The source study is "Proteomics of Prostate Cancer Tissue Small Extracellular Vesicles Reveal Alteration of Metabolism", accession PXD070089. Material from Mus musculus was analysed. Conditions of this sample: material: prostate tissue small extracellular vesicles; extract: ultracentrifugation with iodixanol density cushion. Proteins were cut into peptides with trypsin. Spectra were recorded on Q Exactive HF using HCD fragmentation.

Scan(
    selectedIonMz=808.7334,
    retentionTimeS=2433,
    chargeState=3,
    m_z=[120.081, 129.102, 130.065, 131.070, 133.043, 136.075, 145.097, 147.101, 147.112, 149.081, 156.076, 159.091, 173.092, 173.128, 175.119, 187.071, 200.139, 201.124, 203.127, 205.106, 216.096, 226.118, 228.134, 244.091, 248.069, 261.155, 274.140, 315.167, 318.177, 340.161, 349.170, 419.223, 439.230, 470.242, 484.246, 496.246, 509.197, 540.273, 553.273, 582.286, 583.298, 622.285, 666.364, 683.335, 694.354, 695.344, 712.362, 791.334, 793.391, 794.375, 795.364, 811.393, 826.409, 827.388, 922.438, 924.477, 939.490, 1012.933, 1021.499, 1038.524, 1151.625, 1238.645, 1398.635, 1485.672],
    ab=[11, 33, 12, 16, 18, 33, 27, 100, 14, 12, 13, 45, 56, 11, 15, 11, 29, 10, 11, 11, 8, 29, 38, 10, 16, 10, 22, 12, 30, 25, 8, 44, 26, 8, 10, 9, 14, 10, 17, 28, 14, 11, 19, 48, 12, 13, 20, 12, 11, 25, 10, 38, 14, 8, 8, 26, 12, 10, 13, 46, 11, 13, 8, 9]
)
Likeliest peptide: TATPQNVNISC[Carbamidomethyl]SLNLQTYTGNK
Probability: 99%
Modifications: carbamidomethylation on C11
Chemical formula: C101H166N30O37S
Precursor mass error: +1.4 ppm
Species: Mus musculus
Measured neutral mass: 2423.178 Da
Order taken from the database: T1-A2, P4-V7, S10-C11, S12-L13
Ions assigned: 173.09 b2 | 683.34 y6 | 1038.52 y9 | 419.22 y4 | 228.13 internal NI | 811.39 y7 | 136.08 immonium Y | 129.10 y1-H2O | 318.18 y3 | 226.12 internal PQ | 200.14 internal NI-CO | 582.29 y5 | 145.10 a2 | 924.48 y8 | 439.23 internal PQNV | 794.38 y7-NH3 | 340.16 internal PQN | 274.14 b3 | 712.36 b7 | 133.04 immonium C(cam) | 553.27 internal PQNVN | 248.07 internal SC[Carbamidomethyl] | 826.41 b8 | 147.11 y1 | 1021.50 y9-NH3 | 695.34 b7-NH3 | 1238.65 y11 | 939.49 b9 | 694.35 b7-H2O | 315.17 internal NIS | 173.13 internal IS-CO | 793.39 y7-H2O | 201.12 internal IS | 261.16 y2